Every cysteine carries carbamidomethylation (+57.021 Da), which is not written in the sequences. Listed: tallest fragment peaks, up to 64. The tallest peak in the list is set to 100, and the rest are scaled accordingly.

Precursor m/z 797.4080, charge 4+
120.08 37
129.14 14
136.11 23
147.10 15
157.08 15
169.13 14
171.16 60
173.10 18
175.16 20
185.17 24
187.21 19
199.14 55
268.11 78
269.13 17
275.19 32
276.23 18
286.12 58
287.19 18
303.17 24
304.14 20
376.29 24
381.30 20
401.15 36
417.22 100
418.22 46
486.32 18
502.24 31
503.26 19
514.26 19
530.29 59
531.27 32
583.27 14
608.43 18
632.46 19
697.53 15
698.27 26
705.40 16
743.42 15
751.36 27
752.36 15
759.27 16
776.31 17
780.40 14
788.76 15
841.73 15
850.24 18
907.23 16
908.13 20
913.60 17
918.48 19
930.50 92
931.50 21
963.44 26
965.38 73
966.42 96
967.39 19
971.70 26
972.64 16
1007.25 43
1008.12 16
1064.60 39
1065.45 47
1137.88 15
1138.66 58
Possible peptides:
#1 VVSLPSTDIFDAQDEAYRESVLPAHVTAR: probable
Mods: none; Calculated mass: 3185.5993 Da; Intensity explained: 38%; Residues whose order the peaks leave open: P5-I9, Q13-D14, E15-S20, V21-L22, P23-A28
Annotated peaks:
- imm(F), 120.08
- imm(Y), 136.11
- y1-H2O, 157.08
- a2, 171.16
- y1, 175.16
- b2, 199.14
- b3-H2O, 268.11
- b3, 286.12
- y7++, 376.29
- b4-H2O, 381.30
- y5 or b6, 583.27
- y7, 751.36
- y7 M+1, 752.36
- y20+++, 759.27
- y15++, 850.24
- y25+++, 930.50
- y9, 963.44
- y17++, 971.70
- y18++, 1007.25
- y19++, 1064.60
- y20++, 1137.88

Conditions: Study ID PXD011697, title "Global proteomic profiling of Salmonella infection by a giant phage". The analysed material came from Salmonella phage SPN3US. The sample: material: cells; medium: M9CA medium with glucose. Enzyme used for proteolysis: trypsin. The data come from Orbitrap Fusion Lumos. Low-resolution MS/MS; allow 0.5 m/z on fragment masses.